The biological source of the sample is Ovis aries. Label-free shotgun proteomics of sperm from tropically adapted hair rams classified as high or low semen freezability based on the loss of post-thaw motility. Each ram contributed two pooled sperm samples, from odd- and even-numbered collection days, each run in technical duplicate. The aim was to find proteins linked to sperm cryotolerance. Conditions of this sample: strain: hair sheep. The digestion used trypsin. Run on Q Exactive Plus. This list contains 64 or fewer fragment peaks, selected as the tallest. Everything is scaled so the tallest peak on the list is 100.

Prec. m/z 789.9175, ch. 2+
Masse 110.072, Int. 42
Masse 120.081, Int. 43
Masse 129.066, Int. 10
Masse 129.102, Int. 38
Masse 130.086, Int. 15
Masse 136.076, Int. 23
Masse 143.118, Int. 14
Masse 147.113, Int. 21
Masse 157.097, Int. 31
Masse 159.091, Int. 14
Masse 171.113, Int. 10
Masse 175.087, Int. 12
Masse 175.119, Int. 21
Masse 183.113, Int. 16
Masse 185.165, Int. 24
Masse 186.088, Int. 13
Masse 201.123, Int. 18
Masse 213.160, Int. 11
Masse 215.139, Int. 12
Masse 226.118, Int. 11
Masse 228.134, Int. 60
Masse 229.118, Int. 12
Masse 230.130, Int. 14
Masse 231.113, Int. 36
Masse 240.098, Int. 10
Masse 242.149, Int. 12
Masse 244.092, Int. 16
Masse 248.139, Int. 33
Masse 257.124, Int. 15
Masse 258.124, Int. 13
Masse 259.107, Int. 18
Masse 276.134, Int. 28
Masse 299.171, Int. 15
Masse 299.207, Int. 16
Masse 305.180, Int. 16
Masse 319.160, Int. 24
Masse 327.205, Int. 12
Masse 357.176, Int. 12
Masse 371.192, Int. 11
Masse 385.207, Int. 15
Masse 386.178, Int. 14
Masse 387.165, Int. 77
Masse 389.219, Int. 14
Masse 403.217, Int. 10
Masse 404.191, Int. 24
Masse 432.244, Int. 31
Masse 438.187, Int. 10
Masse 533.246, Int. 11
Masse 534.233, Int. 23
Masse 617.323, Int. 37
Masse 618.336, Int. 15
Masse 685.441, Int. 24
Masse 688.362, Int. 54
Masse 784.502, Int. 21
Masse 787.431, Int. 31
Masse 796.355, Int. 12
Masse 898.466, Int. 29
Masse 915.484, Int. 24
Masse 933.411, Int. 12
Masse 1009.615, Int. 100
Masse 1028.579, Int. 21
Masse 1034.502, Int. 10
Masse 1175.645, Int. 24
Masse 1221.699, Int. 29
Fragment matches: {"147.113": "y1 +K", "319.160": "y3 +GD", "432.244": "y4 +L", "617.323": "y6 +GQ", "688.362": "y7 +A", "787.431": "y8 +V", "915.484": "y9 +Q", "1028.579": "y10 +I", "1175.645": "y11 +F", "276.134": "b2 +QF", "404.191": "b3 +Q", "129.102": "y1-H2O", "130.086": "y1-NH3", "898.466": "y9-NH3", "258.124": "b2-H2O", "259.107": "b2-NH3", "386.178": "b3-H2O", "387.165": "b3-NH3", "533.246": "b4-H2O", "534.233": "b4-NH3", "248.139": "a2", "129.066": "AG internal", "143.118": "VA-CO internal", "171.113": "VA internal", "186.088": "GQ internal", "228.134": "QV internal", "242.149": "IQ internal", "257.124": "AGQ internal", "299.171": "QVA internal", "389.219": "QFI internal", "120.081": "Imm-F"}
Match: QFQFIQVAGQLGDK
Estimated confidence: near certain, 99%
Mods: none
Molecular formula: C72H111N19O21
Bond coverage: 10 of 13
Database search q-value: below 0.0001
Neutral mass: 1577.820 Da
Stretches of unproven order: Q1-F2, G9-Q10, G12-D13
Probably co-isolated: LDQPDPGAVAAAAILR/2 at m/z 789.44, with y1 175.119, b2 229.118, b3 357.176, y8 784.502, y11 1009.615, y13 1221.699